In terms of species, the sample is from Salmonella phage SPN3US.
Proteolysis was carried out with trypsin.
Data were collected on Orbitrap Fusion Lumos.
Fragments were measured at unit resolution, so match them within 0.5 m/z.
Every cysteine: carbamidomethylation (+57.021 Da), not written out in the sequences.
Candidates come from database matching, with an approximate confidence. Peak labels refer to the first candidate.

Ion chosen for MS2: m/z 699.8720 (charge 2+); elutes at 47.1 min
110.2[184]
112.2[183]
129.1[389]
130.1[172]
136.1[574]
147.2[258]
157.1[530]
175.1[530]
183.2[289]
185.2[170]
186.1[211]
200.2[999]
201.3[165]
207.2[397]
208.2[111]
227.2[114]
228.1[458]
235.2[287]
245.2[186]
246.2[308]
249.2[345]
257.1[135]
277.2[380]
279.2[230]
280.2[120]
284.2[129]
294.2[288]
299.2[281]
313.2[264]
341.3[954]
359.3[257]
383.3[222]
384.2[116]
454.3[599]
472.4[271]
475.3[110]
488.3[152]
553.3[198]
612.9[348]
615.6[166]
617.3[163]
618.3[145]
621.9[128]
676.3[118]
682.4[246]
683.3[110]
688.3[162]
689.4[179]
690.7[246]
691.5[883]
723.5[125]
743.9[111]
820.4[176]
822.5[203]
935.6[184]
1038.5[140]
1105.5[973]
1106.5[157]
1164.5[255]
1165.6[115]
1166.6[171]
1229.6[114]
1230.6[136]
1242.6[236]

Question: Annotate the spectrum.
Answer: {"immonium H": 110.2, "a1": 129.1, "y1-H2O": 157.1, "y1": 175.1, "y2-NH3": 245.2, "b2-NH3": 277.2, "b2": 294.2, "y10++": 553.3, "b11++ or y11-H2O++": 612.9, "y11++": 621.9, "b5": 676.3, "prec-H2O++": 690.7, "y7": 723.5, "y8": 822.5, "b9": 1038.5, "y10": 1105.5, "y10 isotope": 1106.5, "y11": 1242.6}

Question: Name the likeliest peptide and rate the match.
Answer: RHPWVFSGAVSR (secure)

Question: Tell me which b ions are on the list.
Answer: b2, b5 and b9.

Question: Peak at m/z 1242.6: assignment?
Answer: Ion y11 is the peak at m/z 1242.6: the last 11 residues (HPWVFSGAVSR), charge 1+.

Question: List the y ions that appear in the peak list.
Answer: y1, y7, y8, y10 and y11.

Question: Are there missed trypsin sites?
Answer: Total missed: 1 (after R1).